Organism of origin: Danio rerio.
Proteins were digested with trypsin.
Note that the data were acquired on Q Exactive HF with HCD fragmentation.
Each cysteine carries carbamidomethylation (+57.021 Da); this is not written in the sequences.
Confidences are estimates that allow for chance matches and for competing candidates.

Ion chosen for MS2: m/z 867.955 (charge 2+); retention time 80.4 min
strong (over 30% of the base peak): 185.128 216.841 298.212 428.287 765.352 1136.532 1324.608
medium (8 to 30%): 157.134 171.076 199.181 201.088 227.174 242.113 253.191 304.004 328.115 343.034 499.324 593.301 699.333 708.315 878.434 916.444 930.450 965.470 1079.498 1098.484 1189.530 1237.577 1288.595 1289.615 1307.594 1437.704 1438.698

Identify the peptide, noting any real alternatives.
ALLISTGNSLGDAEFAR
Confidence in the match: very high

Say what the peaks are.
a2 (157.134); b2 (185.128); internal-LL-CO (199.181); internal-AE (201.088); internal-LL (227.174); b3 (298.212); y5 (593.301); y7 (765.352); y8 (878.434); y9 (965.470); y10 (1079.498); y11 (1136.532); y12 (1237.577); y13-NH3 (1307.594); y13 (1324.608); y14 (1437.704); y14 iso1 (1438.698)

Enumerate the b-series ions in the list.
b2 and b3.

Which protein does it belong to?
Alpha-actinin-4 isoform X2 (actn4, A0A8M9QL95), residues 809 to 825.

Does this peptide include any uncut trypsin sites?
Count: 0.

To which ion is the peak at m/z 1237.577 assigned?
Identity of m/z 1237.577: y12 - the last 12 residues (TGNSLGDAEFAR), charge 1+.